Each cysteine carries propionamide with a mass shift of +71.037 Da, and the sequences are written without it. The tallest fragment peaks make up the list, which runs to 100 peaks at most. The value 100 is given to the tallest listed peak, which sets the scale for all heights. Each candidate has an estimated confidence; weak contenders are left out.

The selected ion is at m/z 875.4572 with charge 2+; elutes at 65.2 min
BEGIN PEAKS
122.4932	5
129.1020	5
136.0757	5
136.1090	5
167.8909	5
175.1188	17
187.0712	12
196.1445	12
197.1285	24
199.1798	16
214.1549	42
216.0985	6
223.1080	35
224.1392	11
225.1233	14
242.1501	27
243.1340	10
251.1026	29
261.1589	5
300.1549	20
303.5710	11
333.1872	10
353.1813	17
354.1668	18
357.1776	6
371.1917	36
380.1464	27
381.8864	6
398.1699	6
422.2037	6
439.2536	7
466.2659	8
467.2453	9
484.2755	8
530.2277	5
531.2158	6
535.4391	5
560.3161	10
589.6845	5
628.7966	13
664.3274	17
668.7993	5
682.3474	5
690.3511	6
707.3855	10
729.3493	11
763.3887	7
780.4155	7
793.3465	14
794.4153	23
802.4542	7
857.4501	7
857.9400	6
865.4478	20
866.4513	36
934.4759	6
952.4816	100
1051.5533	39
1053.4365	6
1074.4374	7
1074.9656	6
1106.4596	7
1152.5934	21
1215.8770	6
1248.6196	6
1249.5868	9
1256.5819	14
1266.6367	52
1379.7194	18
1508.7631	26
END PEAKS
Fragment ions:
- y1, 175.1188
- a2, 214.1549
- internal-NT, 216.0985
- b2-H2O, 224.1392
- b2-NH3, 225.1233
- b2, 242.1501
- internal-IE, 243.1340
- y3, 333.1872
- b3-H2O, 353.1813
- b3-NH3, 354.1668
- internal-EIN, 357.1776
- b3, 371.1917
- b4-H2O, 466.2659
- b4-NH3, 467.2453
- b4, 484.2755
- y6, 560.3161
- b6-NH3, 682.3474
- y7-NH3, 690.3511
- y7, 707.3855
- b7-H2O, 780.4155
- y8, 794.4153
- y9, 865.4478
- parent-H2O(2+), 866.4513
- y10-H2O, 934.4759
- y10, 952.4816
- y11, 1051.5533
- y12, 1152.5934
- y13-H2O, 1248.6196
- y13, 1266.6367
- y14, 1379.7194
- y15, 1508.7631
What it could be:
1. QIEINTVSASFGGLASR, 0.99
Formula: C75H124N22O26 | Precursor mass error: -3.3 ppm | Explained intensity: 61% | Cleavages seen: 12 of 16 | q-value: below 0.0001 | Protein's organism: Bos taurus | Precursor neutral mass: 1748.900 Da

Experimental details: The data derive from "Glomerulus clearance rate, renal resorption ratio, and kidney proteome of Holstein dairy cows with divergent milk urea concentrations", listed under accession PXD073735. Species of origin: Bos taurus. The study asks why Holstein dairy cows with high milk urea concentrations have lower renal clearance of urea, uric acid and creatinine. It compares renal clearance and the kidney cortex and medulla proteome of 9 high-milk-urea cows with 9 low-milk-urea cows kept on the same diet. The sample: strain: German Holstein; material: kidney cortex and medulla; medium: total mixed ration, 15% crude protein. The peptides come from proteins digested with trypsin. For these measurements the instrument was Q Exactive HF.